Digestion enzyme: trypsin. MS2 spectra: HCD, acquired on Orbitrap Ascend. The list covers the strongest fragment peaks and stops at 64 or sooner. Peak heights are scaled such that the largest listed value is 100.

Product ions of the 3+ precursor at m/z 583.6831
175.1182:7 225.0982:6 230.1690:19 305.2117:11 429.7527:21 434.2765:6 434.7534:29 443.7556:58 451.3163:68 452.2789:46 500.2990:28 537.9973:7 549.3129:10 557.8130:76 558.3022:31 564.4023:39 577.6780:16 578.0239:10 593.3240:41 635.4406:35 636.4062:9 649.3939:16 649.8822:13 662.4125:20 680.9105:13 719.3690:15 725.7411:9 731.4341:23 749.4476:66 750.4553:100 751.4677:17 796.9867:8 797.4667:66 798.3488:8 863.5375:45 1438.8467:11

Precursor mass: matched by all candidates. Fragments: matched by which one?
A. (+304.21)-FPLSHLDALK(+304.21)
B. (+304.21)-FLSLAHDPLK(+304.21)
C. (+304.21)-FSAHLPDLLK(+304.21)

A - (+304.21)-FPLSHLDALK(+304.21). b and y ions matched: 14 for A, 6 for B and 6 for C.

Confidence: near certain
Explained peaks:
internal SH	225.10
cleaved tag	305.21
b5-18^2	434.75
b5^2	443.76
y1	451.32
b1	452.28
b6^2	500.30
b7^2	557.81
y2	564.40
prec-18^3	577.68
prec-17^3	578.02
b8^2	593.32
y3	635.44
y9^2	649.39
b9^2	649.88
b3	662.41
b4-18	731.43
b4	749.45
y4	750.46
y5	863.54